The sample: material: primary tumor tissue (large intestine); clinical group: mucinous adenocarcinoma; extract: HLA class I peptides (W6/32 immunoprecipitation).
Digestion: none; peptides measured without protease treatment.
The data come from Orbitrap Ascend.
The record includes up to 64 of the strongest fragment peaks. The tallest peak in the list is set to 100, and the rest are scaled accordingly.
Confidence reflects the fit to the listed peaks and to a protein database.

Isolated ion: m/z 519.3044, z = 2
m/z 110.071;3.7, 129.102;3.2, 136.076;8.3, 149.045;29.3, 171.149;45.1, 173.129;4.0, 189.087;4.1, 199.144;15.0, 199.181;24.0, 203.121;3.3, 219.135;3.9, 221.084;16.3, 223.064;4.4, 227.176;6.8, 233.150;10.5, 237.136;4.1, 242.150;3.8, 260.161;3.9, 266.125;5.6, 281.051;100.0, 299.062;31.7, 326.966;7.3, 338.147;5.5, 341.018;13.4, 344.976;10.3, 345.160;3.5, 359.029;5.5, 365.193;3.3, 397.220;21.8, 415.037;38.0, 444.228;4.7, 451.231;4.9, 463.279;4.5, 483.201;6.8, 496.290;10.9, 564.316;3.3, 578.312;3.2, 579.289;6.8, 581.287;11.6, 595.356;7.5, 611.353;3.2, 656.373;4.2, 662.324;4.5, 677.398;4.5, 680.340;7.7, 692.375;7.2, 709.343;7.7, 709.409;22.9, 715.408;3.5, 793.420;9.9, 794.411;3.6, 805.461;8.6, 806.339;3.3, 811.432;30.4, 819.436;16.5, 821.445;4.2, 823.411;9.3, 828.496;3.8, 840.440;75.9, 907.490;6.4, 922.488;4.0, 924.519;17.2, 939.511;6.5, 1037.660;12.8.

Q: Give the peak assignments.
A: 233.150 (y2), 611.353 (y5), 811.432 (y7), 924.519 (y8), 227.176 (b2), 564.316 (b5), 677.398 (b6), 805.461 (b7), 793.420 (y7-18), 794.411 (y7-17), 907.490 (y8-17), 199.181 (a2), 110.071 (H immonium)

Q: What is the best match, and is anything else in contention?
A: ILAEHLQTL (prob. 99%)
Likely also present: VVMNVVHQL/2 at m/z 519.79, with 199.144 (b2), 260.161 (y2), 397.220 (y3), 444.228 (b4), 496.290 (y4), 595.356 (y5), 840.440 (y7), 939.511 (y8)